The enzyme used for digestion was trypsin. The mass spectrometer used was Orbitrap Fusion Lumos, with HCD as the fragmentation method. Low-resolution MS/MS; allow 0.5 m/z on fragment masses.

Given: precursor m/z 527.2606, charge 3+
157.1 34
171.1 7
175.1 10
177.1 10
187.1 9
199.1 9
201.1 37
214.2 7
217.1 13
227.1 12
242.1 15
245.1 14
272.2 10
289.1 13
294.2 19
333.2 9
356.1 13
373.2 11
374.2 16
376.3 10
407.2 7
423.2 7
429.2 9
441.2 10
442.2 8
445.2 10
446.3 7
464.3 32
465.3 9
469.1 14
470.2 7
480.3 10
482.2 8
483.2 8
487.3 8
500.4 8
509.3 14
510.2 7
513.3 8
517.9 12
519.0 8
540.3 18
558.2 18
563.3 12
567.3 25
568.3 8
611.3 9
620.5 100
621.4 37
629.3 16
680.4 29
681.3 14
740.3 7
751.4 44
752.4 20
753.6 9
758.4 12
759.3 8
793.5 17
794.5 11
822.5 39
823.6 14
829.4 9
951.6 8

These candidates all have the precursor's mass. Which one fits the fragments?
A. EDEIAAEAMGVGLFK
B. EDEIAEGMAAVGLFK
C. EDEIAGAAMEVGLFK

Answer: A
The matched b and y ions number 16 for A, 8 for B and 10 for C.

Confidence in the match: confident, 99%
What each peak is: 620.5 y(6), 751.4 y(7), 822.5 y(8), 621.4 y(6) 13C, 464.3 y(4), 752.4 y(7) 13C, 294.2 y(2), 540.3 b(5)-H2O, 558.2 b(5), 629.3 b(6), 374.2 b(3), 509.3 b(10)^2, 823.6 y(8) 13C, 245.1 b(2), 217.1 a(2), 758.4 b(7), 563.3 y(5), 227.1 b(2)-H2O, 376.3 y(7)^2, 611.3 b(6)-H2O, 465.3 y(4) 13C, 829.4 b(8), 487.3 b(4), 951.6 y(9), 500.4 b(10)-H2O^2, 740.3 b(7)-H2O, 407.2 y(3)